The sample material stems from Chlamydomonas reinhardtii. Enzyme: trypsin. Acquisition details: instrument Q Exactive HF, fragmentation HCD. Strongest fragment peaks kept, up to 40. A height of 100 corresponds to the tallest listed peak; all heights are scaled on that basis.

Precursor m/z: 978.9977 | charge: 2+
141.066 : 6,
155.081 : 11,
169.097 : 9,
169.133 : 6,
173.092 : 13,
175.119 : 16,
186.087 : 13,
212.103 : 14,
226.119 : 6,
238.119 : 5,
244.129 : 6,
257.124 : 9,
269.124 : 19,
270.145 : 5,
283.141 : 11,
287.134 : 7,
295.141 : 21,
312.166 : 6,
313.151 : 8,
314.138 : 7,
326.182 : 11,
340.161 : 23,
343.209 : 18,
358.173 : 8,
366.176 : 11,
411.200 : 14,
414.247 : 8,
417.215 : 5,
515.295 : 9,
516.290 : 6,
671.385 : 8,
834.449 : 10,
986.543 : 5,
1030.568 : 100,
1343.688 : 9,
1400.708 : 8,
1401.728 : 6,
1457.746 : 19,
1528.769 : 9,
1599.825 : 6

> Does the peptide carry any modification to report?
None.

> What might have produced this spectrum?
* GGATAAAGGPTDPVYGVTAPAR (very strong, 99%)

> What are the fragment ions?
155.081 -> int GP, 169.097 -> int AP, 173.092 -> int AT, 175.119 -> y1+, 186.087 -> b3+, 212.103 -> int GGP, 226.119 -> int ATA-H2O, 244.129 -> int ATA, 257.124 -> int AAGG, 269.124 -> b4-H2O+, 270.145 -> int TAP, 283.141 -> int AGGP, 287.134 -> b4+, 313.151 -> int GGPT, 326.182 -> y3-NH3+, 340.161 -> b5-H2O+, 343.209 -> y3+, 358.173 -> b5+, 411.200 -> b6-H2O+, 414.247 -> y4+, 417.215 -> int PVYG, 515.295 -> y5+, 671.385 -> y7+, 834.449 -> y8+, 1030.568 -> y10+, 1343.688 -> y13+, 1400.708 -> y14+, 1457.746 -> y15+, 1528.769 -> y16+, 1599.825 -> y17+

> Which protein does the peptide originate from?
Radial spoke protein 10 (CHLRE_16g690450v5, A0A2K3CU78), residues 530 to 551.

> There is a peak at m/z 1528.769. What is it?
The identity of the m/z 1528.769 peak is y16+: the last 16 residues (AGGPTDPVYGVTAPAR), charge 1+.

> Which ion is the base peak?
Ion y10+ is the peak at m/z 1030.568: the last 10 residues (PVYGVTAPAR), charge 1+.

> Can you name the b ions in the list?
b3, b4 and b5.